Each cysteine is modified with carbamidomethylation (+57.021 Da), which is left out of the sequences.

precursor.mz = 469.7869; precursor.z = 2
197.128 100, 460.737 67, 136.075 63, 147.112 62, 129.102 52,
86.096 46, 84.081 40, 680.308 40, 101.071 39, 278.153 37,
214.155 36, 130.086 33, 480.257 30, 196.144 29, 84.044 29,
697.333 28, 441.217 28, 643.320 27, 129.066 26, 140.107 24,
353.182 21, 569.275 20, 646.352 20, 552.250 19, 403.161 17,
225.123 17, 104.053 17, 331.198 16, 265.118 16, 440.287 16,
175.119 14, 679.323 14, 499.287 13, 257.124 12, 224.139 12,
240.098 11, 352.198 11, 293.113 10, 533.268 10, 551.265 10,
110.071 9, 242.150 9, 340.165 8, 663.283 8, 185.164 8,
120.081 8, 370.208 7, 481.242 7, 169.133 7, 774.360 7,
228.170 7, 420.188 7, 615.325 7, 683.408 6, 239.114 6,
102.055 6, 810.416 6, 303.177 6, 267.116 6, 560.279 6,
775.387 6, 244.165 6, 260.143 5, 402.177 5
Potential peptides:
#1 K[Propionyl]AK[Propionyl]PAPSK [40%]
Observed mass: 937.559 Da
Marked peaks: 84.081 imm K-NH3; 129.102 y1-H2O; 130.086 y1-NH3; 147.112 y1; 228.170 a2; 331.198 y3; 440.287 b3; 499.287 y5; 683.408 y6

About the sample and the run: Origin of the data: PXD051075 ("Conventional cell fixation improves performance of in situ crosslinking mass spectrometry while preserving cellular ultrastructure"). The study covers Escherichia coli and Homo sapiens. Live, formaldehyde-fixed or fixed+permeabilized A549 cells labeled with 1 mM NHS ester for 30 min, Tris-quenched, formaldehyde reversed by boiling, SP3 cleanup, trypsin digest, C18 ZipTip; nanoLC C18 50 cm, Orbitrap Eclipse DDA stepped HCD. The sample: strain: A549; material: cells; treatment: no fixation; dose: 1 mM labeling reagent; time: 30 min labeling; medium: Ham's F-12K with 10% FBS. Proteolysis: trypsin. Spectra were recorded on Orbitrap Eclipse using HCD fragmentation.